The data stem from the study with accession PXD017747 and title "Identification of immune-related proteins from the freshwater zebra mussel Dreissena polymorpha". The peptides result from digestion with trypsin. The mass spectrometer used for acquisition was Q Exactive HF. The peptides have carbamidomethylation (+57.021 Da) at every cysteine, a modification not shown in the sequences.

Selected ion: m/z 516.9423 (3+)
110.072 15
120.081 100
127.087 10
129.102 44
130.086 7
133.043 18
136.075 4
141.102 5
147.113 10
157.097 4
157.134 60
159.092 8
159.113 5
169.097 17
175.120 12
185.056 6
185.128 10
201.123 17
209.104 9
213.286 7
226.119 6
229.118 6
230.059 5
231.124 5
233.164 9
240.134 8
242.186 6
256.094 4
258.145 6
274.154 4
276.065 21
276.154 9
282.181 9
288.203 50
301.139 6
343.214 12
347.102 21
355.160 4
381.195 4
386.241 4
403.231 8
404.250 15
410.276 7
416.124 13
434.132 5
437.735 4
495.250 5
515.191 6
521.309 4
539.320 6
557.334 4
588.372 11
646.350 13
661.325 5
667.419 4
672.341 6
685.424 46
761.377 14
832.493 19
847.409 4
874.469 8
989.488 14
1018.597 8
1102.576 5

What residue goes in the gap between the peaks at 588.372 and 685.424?
With a residue mass of 97.053, proline (P) matches the gap of 97.052.

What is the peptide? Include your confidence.
AICDASVFPAIKEK
Confidence: almost certain, 99%

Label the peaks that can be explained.
immonium F 120.081; y1-H2O 129.102; y1-NH3 130.086; immonium C(cam) 133.043; y1 147.113; a2 157.134; b2 185.128; y2-H2O 258.145; y2 276.154; int PAI 282.181; y6 2+ 343.214; int CDA 347.102; y3-H2O 386.241; y3 404.250; int PAIK 410.276; int CDAS 434.132; int PAIKE 539.320; y5 588.372; y6-H2O 667.419; y6 685.424; y7 832.493; y9 1018.597

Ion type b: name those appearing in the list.
b2.